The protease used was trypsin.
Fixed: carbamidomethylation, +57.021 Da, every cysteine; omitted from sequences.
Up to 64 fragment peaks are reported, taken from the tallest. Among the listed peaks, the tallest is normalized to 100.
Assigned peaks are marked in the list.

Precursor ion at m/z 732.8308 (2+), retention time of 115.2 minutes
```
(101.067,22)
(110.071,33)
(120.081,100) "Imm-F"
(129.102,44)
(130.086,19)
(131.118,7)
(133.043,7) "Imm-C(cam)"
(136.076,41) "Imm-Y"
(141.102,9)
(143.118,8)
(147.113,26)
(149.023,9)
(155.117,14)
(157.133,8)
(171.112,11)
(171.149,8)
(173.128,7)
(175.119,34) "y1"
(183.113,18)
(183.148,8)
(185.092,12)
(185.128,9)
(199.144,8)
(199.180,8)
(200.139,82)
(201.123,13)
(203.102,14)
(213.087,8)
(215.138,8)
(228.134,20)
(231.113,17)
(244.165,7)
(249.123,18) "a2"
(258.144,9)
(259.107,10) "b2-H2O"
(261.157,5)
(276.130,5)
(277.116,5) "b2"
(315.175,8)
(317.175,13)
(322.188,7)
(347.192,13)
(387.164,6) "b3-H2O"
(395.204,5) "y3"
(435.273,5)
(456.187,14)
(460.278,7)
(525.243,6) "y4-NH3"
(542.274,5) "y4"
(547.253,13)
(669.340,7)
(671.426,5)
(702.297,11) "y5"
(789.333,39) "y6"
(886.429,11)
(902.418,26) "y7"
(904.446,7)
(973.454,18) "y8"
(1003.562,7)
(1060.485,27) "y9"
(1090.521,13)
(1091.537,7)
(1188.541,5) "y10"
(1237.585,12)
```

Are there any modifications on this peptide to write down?
None.

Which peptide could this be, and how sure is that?
1. EFQSALSCFGYR, confident, 99%
Further peaks fit a co-eluting peptide: NIFGESDELIAEK [z=2] - y1 (147.113) | b2 (228.134) | y3 (347.192) | y4 (460.278) | y10 (1090.521) | y11 (1237.585)